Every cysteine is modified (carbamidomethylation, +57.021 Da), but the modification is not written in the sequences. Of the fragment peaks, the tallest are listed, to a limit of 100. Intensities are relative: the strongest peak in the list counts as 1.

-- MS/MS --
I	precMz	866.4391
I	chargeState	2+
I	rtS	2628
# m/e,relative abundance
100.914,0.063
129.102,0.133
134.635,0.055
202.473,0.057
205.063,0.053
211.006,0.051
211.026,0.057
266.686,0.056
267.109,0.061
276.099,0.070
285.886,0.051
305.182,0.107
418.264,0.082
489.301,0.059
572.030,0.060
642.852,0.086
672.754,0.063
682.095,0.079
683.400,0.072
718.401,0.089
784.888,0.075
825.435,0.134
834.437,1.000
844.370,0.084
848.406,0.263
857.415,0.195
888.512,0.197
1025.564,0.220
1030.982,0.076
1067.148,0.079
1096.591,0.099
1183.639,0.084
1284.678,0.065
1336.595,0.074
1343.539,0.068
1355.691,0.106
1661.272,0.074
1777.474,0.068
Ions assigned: 129.102 y1-H2O+; 205.063 b2+; 276.099 b3+; 305.182 y3+; 418.264 y4+; 489.301 y5+; 642.852 y14++; 718.401 y8+; 834.437 p-CH4SO++; 844.370 b9+; 857.415 p-H2O++; 888.512 y10+; 1025.564 y11+; 1096.591 y12+; 1183.639 y13+; 1284.678 y14+
Likeliest peptide: GM[Oxidation]ATATSAHGLGTAALSAK, 99%
Modifications: oxidation on M2
Chemical formula: C71H122N22O26S
Mass error: +0.9 ppm
Protein match: Plastidal glycolate/glycerate translocator 1, chloroplastic (AXG93_1335s1050, A0A176W6J8)
Measured neutral mass: 1730.864 Da

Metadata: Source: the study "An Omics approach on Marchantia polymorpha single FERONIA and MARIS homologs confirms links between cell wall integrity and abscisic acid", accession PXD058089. The biological material was derived from Marchantia polymorpha. Sample conditions: run type: fraction series; material: thallus with rhizoids; pooled conditions: Tak-1, Tak-2, Mpfer-1, Mpmri-1; extract: strong cation exchange fractionation; fraction: SCX fraction 8. Digestion of the proteins employed trypsin. Instrument = Q Exactive Plus; fragmentation = HCD.